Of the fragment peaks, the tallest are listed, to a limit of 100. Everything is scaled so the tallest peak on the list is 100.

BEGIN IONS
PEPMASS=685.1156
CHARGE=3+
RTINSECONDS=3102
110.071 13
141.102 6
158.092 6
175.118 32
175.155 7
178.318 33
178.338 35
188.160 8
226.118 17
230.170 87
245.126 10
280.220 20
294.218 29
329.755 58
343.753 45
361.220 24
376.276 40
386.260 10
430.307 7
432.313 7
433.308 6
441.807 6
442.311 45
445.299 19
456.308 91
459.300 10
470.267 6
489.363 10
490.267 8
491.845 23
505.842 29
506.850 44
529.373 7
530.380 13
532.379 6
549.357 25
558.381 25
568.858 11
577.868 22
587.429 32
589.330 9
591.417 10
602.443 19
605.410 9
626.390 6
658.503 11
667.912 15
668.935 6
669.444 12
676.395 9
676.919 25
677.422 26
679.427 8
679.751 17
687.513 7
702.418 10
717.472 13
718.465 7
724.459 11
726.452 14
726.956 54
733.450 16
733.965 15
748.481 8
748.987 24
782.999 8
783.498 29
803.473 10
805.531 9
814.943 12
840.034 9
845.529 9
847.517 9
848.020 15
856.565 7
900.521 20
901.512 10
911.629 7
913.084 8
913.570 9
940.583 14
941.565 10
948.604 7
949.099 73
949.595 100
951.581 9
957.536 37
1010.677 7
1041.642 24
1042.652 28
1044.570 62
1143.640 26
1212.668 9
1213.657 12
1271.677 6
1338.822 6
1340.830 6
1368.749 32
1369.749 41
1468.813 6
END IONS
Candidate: SK[+229.1629]LPK[+229.1629]PVQDLIK[+229.1629], probability 0.90
Molecular formula: C87[13C]12H172N19[15N]3O23
Mass error: -1.4 ppm
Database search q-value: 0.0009
Protein: Poly [ADP-ribose] polymerase 1 (PARP1, P09874)
Protein positions: 663-674
Species: Homo sapiens
Observed mass: 2052.325 Da
Order taken from the database: S1-K2, P4-K5, P6-V7
Fragment annotation: whole tag (230.170), b5++ (506.850), y1 (376.276), y7 isotope (1042.652), b3 (558.381), y7 (1041.642), b2 (445.299), y3 (602.443), b9++ (726.452), a3 (530.380), y4 (717.472), y2 (489.363), y5 (845.529), b10++ (782.999), y9++ (748.481), b8++ (668.935)

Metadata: The sample was sourced from Homo sapiens. Sample details: material: cultured cells. Digest: trypsin. Which instrument and fragmentation? Orbitrap Fusion Lumos and HCD.